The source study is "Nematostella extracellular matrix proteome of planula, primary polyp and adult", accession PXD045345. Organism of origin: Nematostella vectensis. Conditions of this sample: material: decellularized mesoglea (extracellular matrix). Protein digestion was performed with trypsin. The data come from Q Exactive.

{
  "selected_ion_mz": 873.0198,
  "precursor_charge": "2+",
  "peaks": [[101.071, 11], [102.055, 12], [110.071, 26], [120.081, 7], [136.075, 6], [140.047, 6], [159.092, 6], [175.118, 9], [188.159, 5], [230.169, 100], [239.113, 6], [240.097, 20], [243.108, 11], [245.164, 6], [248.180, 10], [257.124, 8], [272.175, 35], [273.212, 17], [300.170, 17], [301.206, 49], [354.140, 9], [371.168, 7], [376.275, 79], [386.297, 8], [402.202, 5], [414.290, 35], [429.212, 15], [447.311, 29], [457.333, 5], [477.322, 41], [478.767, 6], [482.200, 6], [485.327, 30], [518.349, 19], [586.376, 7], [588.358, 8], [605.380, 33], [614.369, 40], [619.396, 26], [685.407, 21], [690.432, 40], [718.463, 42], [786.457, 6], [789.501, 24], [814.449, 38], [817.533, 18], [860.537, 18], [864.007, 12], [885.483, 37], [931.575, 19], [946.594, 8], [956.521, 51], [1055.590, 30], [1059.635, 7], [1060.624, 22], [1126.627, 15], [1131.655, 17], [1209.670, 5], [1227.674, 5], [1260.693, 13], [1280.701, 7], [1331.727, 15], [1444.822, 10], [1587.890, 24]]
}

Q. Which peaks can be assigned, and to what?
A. intact tag at 230.169; y_1 at 376.275; b_8 at 956.521; b_1 at 301.206; y_5 at 690.432; b_4 at 614.369; b_6 at 814.449; b_7 at 885.483; b_2 at 414.290; b_9 at 1055.590; b_3 at 485.327; y_2 at 447.311; y_4 at 619.396; y_6 at 789.501; y_9 at 1060.624; b_5 at 685.407; y_3 at 518.349; y_8 at 931.575; y_7 at 860.537; a_1 at 273.212; y_10 at 1131.655; b_10 at 1126.627; y_12 at 1331.727; y_11 at 1260.693; imm. E at 102.055; parent-H2O²⁺ at 864.007; y_13 at 1444.822; a_2 at 386.297; b_12-H2O at 1280.701; a_4 at 586.376; a_6 at 786.457; b_11 at 1227.674; b_11-H2O at 1209.670; a_3 at 457.333

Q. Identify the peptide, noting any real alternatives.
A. [TMT6plex]-ALAEAEAAVATAAK[TMT6plex]
Posterior probability: 90%

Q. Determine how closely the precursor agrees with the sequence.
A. Compared with the calculated m/z (873.0141), the error amounts to +6.5 ppm.

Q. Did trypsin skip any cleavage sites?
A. The peptide contains none.